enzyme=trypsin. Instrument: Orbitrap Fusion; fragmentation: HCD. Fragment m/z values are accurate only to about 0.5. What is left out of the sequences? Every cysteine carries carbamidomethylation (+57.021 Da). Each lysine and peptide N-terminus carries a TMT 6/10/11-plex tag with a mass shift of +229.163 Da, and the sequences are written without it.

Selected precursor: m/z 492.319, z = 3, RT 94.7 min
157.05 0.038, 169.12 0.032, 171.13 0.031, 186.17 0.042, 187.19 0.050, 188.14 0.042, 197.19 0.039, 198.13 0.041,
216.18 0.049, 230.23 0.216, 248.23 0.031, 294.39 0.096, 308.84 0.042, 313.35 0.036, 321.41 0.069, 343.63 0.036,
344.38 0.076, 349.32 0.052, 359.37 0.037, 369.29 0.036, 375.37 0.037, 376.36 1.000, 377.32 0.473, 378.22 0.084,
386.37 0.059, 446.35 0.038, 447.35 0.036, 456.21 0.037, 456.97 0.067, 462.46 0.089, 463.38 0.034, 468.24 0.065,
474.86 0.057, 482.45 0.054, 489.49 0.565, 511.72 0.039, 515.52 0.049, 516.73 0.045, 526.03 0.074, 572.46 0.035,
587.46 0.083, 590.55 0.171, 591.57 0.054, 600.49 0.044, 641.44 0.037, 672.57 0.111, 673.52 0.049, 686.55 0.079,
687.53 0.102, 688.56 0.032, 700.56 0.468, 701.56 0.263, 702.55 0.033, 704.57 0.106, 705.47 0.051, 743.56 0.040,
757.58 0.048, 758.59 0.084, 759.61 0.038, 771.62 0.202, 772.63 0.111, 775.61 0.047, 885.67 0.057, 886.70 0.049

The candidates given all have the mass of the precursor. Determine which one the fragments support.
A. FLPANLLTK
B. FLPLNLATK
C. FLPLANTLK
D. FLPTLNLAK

Option: C; peptide: FLPLANTLK.

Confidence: very strong, 99%
Assignments: 294.39 b3^2+, 349.32 a1, 359.37 y1-17, 376.36 y1, 386.37 b5^2+, 462.46 a2, 489.49 y2, 572.46 y3-18, 587.46 b3, 590.55 y3, 591.57 y3 13C, 672.57 a4, 687.53 y4-17, 688.56 y4-17 13C, 700.56 b4, 701.56 b4 13C, 704.57 y4, 705.47 y4 13C, 758.59 y5-17, 759.61 y5-17 13C, 771.62 b5, 772.63 b5 13C, 775.61 y5, 885.67 b6